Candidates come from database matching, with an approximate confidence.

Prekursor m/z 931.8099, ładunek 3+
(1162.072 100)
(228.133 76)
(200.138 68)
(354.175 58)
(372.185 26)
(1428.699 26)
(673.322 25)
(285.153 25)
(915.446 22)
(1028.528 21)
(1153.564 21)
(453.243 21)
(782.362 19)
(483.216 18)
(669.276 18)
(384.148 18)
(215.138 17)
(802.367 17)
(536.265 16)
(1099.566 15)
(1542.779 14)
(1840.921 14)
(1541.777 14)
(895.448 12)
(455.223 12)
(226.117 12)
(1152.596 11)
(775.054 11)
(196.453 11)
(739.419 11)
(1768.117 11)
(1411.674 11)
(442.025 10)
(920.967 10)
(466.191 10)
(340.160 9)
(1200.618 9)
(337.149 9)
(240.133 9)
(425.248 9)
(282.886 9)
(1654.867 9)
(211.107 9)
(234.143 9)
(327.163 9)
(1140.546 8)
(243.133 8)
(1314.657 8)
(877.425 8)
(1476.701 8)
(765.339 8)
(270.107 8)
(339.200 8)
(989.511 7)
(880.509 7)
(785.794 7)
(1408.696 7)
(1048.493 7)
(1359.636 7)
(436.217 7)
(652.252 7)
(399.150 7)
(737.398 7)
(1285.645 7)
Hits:
#1 NLGSVPGDNVGELINNTAILEHNTSSK, very high
Mods: none; Molecular formula: C117H193N35O44; Calculated mass: 2792.3941 Da; Bonds covered: 17 of 26; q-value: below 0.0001; From protein: Signal transducer and activator of transcription (stat6, A0A671XTV0); Neutral mass: 2792.408 Da; Residues whose order the peaks leave open: N1-L2, P6-V10, G11-E12, N23-S25, S26-K27
Explained peaks: 200.138 -> a2, 211.107 -> b2-NH3, 215.138 -> internal-EL-CO, 228.133 -> b2, 234.143 -> y2, 243.133 -> internal-EL, 270.107 -> internal-PGD, 285.153 -> b3, 354.175 -> b4-H2O, 372.185 -> b4, 384.148 -> internal-PGDN, 453.243 -> b5-H2O, 483.216 -> internal-PGDNV, 536.265 -> y5, 673.322 -> y6, 802.367 -> y7, 915.446 -> y8, 920.967 -> y17²⁺, 1028.528 -> y9, 1099.566 -> y10, 1153.564 -> y22-NH3²⁺, 1162.072 -> y22²⁺, 1200.618 -> y11, 1314.657 -> y12, 1411.674 -> y13-NH3, 1428.699 -> y13, 1541.777 -> y14, 1542.779 -> y14 13C, 1654.867 -> y15, 1840.921 -> y17

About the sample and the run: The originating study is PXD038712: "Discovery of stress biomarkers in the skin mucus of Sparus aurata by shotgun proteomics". Sampled organism(s): Sparus aurata. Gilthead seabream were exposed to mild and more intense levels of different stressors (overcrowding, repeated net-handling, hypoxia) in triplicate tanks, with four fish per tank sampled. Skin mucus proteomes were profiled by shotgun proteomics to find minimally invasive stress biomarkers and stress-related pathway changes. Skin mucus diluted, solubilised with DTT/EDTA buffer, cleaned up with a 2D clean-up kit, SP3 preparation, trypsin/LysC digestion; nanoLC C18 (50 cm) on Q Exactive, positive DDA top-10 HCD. The sample: material: skin mucus; treatment: repeated net-handling. Proteins were digested with trypsin. Data acquired on Q Exactive.